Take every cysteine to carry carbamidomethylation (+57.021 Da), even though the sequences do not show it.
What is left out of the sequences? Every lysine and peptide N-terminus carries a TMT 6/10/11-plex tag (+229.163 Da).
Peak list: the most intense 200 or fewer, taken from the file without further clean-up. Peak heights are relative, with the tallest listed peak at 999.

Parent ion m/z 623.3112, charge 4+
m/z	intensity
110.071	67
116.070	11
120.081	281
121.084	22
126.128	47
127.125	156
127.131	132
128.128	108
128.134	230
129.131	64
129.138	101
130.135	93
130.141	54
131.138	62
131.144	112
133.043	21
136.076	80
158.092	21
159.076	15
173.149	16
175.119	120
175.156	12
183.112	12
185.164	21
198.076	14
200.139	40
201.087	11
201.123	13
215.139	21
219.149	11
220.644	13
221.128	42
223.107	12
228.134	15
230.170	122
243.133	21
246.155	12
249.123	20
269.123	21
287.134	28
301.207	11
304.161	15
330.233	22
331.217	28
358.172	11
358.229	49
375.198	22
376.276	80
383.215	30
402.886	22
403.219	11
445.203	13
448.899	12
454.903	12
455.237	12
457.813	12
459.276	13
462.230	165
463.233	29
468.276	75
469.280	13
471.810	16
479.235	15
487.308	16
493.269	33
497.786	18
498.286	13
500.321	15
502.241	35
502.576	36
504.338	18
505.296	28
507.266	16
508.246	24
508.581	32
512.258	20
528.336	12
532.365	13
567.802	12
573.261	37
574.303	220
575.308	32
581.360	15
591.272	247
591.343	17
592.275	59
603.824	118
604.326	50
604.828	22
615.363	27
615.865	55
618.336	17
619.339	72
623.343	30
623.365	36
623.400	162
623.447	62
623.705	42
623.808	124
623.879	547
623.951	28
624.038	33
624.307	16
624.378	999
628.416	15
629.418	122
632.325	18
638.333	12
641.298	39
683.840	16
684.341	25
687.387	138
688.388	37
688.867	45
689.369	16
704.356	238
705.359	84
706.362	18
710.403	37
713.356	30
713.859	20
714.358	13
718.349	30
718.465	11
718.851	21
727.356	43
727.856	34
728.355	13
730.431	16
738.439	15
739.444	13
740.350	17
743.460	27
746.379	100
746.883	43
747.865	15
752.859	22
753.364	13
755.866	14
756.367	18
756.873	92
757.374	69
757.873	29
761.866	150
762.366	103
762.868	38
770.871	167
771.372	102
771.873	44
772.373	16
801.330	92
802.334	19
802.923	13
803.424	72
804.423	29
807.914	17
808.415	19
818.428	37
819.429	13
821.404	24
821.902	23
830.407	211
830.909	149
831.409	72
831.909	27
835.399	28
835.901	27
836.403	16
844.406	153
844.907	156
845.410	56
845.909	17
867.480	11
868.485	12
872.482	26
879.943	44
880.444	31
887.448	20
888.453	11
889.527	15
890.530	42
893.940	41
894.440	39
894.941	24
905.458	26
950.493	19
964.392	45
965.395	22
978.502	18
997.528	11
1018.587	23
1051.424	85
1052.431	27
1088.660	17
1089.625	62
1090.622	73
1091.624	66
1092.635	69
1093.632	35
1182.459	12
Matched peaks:
y(1)	175.119
y(2)	304.161
y(3)	375.198
y(4)	462.230
y(5)	591.272
y(6)	704.356
y(7)	803.424
y(8)	950.493
b(1)	331.217
b(2)	468.276
b(3)	581.360
b(4)	710.403
b(6)++	497.786
b(8)++	603.824
b(8)+++	402.886
b(9)++	683.840
b(10)++	727.356
b(11)++	770.871
b(12)++	844.406
b(13)++	893.940
y(1)-NH3	158.092
y(2)-NH3	287.134
y(3)-NH3	358.172
y(4)-NH3	445.203
y(4)-NH3++	223.107
y(5)-H2O	573.261
b(10)-H2O++	718.349
b(11)-H2O++	761.866
b(12)-H2O++	835.399
internal-SA	159.076
internal-AE	201.087
internal-IE-CO	215.139
internal-IE	243.133
H immonium	110.071
F immonium	120.081
C(cam) immonium	133.043
intact tag	230.170
reporter	126.128
reporter	127.125
reporter	127.131
reporter	128.128
reporter	128.134
reporter	129.131
reporter	129.138
reporter	130.135
reporter	130.141
reporter	131.138
reporter	131.144
F immonium M+1	121.084
b(8)+++ M+1	403.219
y(4) M+1	463.233
b(2) M+1	469.280
b(6)++ M+1	498.286
y(5) M+1	592.275
b(8)++ M+1	604.326
b(8)++ M+2	604.828
b(9)++ M+1	684.341
y(6) M+1	705.359
y(6) M+2	706.362
b(10)-H2O++ M+1	718.851
b(10)++ M+1	727.856
b(10)++ M+2	728.355
b(11)-H2O++ M+1	762.366
b(11)-H2O++ M+2	762.868
b(11)++ M+1	771.372
b(11)++ M+2	771.873
b(11)++ M+3	772.373
y(7) M+1	804.423
b(12)-H2O++ M+1	835.901
b(12)-H2O++ M+2	836.403
b(12)++ M+1	844.907
b(12)++ M+2	845.410
b(12)++ M+3	845.909
b(13)++ M+1	894.440
b(13)++ M+2	894.941
Leading candidate: THIEQRPDCSSFVIESAER
Match probability: 0.99
Mods: only the fixed ones
Monoisotopic mass: 2489.2172 Da
Error: -0.6 ppm
Matched intensity: 44%
Cleavages seen: 16 of 18
Protein: Myosin-binding protein C, fast-type (Mybpc2, Q5XKE0)
Position in protein: 587-605
Order not fixed by the main ion series: Q5-R6, P7-D8
Likely interfering peptide: ASADLMSYCEEHAR (3+), giving y(2) 246.155, y(3) 383.215, b(3) 459.276, y(4) 512.258, b(4) 574.303, y(5) 641.298, b(5) 687.387, y(6) 801.330, b(6) 818.428, b(7) 905.458, y(7) 964.392, y(8) 1051.424, y(9) 1182.459

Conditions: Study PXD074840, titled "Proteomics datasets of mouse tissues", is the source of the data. The sample originates from Mus musculus. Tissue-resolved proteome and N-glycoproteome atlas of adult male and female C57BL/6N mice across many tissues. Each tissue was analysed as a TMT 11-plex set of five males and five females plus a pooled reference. Experimental condition: strain: C57BL/6N; sex: male and female mixed in TMT set. The protein sample was treated with trypsin for digestion. These are HCD spectra acquired on Orbitrap Exploris 240.